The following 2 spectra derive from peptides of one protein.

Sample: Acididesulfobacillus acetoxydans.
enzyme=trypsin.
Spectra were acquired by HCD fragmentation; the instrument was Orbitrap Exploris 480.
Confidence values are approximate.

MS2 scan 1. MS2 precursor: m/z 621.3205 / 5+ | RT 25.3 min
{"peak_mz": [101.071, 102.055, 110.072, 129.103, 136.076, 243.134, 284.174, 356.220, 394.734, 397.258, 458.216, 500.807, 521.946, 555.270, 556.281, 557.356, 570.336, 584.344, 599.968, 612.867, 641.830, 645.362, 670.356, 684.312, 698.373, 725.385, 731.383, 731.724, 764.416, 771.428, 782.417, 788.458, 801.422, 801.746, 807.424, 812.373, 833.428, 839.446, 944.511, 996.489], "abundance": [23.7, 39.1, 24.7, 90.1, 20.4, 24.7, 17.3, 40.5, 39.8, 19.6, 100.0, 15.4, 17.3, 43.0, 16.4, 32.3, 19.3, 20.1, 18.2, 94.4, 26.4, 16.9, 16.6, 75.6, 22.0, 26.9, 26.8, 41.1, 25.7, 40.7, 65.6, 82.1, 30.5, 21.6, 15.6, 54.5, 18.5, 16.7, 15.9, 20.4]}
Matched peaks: imm(Q) (101.071); imm(E) (102.055); imm(H) (110.072); y1-H2O (129.103); imm(Y) (136.076); y2 (284.174); y3 (397.258); b3 (458.216); y14 3+ (521.946); b4 (555.270); int TKYY (556.281); y11 2+ (641.830); y17 3+ (645.362); y6 (670.356); b5 (684.312); y12 2+ (698.373); y13-NH3 2+ (725.385); y19 3+ (731.383); y19 3+ isotope (731.724); y20 3+ (764.416); y14 2+ (782.417); b6 (812.373); y7 (833.428); y8 (996.489)
Peptide matches:
1. RWDPEQVEEEKIPALGTKYYSADIHK	confident, 99%

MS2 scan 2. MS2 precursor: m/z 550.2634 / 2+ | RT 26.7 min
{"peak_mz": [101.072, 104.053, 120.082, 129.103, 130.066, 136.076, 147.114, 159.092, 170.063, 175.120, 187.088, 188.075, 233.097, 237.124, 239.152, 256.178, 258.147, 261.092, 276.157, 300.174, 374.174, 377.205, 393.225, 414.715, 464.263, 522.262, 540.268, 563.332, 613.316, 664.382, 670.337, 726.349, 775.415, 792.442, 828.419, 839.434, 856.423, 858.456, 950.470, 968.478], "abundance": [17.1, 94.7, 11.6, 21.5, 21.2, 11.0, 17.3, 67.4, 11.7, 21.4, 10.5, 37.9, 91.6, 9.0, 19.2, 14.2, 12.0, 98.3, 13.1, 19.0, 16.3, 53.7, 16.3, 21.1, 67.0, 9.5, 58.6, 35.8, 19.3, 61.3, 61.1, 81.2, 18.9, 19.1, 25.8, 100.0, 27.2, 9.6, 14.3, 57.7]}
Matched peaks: imm(M) (104.053); y1-H2O (129.103); imm(Y) (136.076); y1 (147.114); imm(W) (159.092); a2 (233.097); y2-H2O (258.147); b2 (261.092); y2 (276.157); int LW (300.174); b3 (374.174); y3 (377.205); y4-H2O (522.262); y4 (540.268); y5 (726.349); y6 (839.434); y7-H2O (950.470); y7 (968.478)
Peptide matches:
1. MELWYTEK	confident, 99%
Likely also present: VRPMEGWQTVAFAR, 3+, precursor 549.96. Ions: y1 (175.120); b2 (256.178); y3 (393.225); y4 (464.263); y5 (563.332); b5 (613.316); y6 (664.382); b6 (670.337); y7 (792.442); b7 (856.423)

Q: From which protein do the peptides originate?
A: Polyamine aminopropyltransferase (speE, A0A8S0W6K7).

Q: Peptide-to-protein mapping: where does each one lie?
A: MELWYTEK (1-8), RWDPEQVEEEKIPALGTKYYSADIHK (237-262).

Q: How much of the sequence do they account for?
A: The coverage comes to 34 of 276 residues, or 12%.